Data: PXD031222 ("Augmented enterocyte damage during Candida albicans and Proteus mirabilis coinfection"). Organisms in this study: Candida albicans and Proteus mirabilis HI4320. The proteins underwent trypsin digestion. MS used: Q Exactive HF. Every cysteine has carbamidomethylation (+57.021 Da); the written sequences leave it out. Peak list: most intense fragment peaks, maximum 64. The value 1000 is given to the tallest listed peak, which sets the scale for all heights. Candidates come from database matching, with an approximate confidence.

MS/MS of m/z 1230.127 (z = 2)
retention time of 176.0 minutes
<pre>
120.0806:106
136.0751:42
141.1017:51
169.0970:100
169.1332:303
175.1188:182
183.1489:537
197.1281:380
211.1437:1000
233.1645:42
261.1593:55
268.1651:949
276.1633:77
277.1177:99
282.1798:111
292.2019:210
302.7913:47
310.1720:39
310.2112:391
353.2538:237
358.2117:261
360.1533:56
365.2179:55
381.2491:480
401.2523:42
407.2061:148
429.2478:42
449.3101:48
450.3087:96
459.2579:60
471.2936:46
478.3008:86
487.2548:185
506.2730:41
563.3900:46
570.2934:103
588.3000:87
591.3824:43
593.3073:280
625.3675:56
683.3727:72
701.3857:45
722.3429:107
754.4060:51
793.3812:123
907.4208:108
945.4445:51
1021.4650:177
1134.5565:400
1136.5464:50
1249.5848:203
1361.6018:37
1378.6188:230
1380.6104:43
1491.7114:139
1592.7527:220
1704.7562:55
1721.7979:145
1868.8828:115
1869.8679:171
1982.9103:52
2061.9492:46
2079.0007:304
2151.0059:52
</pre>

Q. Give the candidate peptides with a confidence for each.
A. LPVAPLFETLEDLNNAESVMTR (firm)

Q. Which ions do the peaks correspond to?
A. 120.0806 is imm F, 141.1017 is int AP-CO, 169.0970 is int AP, 169.1332 is int PV-CO, 175.1188 is y1, 183.1489 is a2, 197.1281 is int PV, 211.1437 is b2, 233.1645 is int LF-CO, 261.1593 is int LF, 268.1651 is int PVA, 276.1633 is y2, 277.1177 is int FE, 282.1798 is int APL, 292.2019 is b3-H2O, 310.2112 is b3, 353.2538 is a4, 358.2117 is int PLF, 365.2179 is int PVAP, 381.2491 is b4, 407.2061 is y3, 429.2478 is int APLF, 450.3087 is a5, 478.3008 is b5, 487.2548 is int PLFE, 506.2730 is y4, 563.3900 is a6, 588.3000 is int PLFET, 591.3824 is b6, 593.3073 is y5, 625.3675 is int PVAPLF, 701.3857 is int PLFETL, 722.3429 is y6, 793.3812 is y7, 907.4208 is y8, 1021.4650 is y9, 1134.5565 is y10, 1249.5848 is y11, 1361.6018 is y12-NH3, 1378.6188 is y12, 1491.7114 is y13, 1592.7527 is y14, 1704.7562 is y15-NH3, 1721.7979 is y15, 1868.8828 is y16, 2061.9492 is y18-NH3, 2079.0007 is y18

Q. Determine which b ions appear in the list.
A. b2, b3, b4, b5 and b6.

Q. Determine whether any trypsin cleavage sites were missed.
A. No missed sites.

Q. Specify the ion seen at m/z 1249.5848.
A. Peak at m/z 1249.5848, assigned y11: the last 11 residues (DLNNAESVMTR), charge 1+.

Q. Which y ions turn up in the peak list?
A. y1, y2, y3, y4, y5, y6, y7, y8, y9, y10, y11, y12, y13, y14, y15, y16 and y18.